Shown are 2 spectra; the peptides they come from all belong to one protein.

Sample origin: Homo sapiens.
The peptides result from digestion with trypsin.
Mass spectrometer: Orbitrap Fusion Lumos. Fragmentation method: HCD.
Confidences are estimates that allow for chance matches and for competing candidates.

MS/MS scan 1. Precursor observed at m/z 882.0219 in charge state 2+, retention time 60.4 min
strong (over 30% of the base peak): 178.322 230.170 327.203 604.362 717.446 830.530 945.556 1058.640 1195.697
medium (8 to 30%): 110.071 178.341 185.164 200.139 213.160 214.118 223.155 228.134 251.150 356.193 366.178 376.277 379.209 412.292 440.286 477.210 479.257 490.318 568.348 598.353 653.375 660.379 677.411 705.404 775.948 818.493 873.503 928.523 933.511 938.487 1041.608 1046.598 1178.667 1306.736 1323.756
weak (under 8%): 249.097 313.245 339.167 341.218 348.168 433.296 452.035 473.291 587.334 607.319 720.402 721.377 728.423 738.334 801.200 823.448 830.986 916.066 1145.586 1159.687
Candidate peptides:
#1 LVNLQHLDLLNNK[+229.1629] (confident)
Fragment matches: 110.071 [imm. H], 185.164 [a2], 200.139 [internal NL-CO], 213.160 [b2], 214.118 [internal VN], 223.155 [internal HL-CO], 228.134 [internal NL], 230.170 [tag ion], 251.150 [internal HL], 327.203 [b3], 341.218 [internal LLN], 356.193 [internal NLQ], 366.178 [internal HLD], 376.277 [y1], 379.209 [internal LQH], 412.292 [a4], 440.286 [b4], 490.318 [y2], 568.348 [b5], 587.334 [y3-NH3], 598.353 [y8²⁺], 604.362 [y3], 653.375 [y9-H2O²⁺], 677.411 [a6], 705.404 [b6], 717.446 [y4], 775.948 [y11²⁺], 818.493 [b7], 830.530 [y5], 873.503 [parent-NH3²⁺], 928.523 [y6-NH3], 933.511 [b8], 945.556 [y6], 1041.608 [y7-NH3], 1046.598 [b9], 1058.640 [y7], 1159.687 [b10], 1178.667 [y8-NH3], 1195.697 [y8], 1306.736 [y9-NH3], 1323.756 [y9]

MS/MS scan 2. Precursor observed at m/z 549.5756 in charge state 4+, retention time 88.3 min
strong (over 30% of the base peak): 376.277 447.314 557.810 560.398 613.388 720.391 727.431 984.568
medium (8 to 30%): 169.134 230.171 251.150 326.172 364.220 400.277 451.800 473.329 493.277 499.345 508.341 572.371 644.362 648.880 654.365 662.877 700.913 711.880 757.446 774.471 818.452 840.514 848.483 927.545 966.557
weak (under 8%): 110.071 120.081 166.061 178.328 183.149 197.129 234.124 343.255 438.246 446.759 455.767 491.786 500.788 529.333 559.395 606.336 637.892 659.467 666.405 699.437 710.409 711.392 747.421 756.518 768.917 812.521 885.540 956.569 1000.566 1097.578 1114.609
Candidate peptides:
#1 WLDLK[+229.1629]DNPLDPVLAK[+229.1629] (confident)
Fragment matches: 169.134 [internal PV-CO], 197.129 [internal PV], 230.171 [tag ion], 326.172 [internal PLD], 376.277 [y1], 447.314 [y2], 491.786 [b6-H2O²⁺], 500.788 [b6²⁺], 557.810 [b7²⁺], 560.398 [y3], 606.336 [b8²⁺], 654.365 [b9-NH3²⁺], 659.467 [y4], 662.877 [b9²⁺], 711.392 [b10-H2O²⁺], 711.880 [b10-NH3²⁺], 720.391 [b10²⁺], 756.518 [y5], 768.917 [b11²⁺], 818.452 [b12²⁺], 885.540 [b5], 1000.566 [b6], 1097.578 [b7-NH3], 1114.609 [b7]

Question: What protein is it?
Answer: Leucine-rich repeat-containing protein 59 (LRRC59, Q96AG4).

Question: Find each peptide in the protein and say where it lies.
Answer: LVNLQHLDLLNNK (84-96), WLDLKDNPLDPVLAK (112-126).

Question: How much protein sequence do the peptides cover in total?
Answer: 9% coverage, from 28 of 307 residues.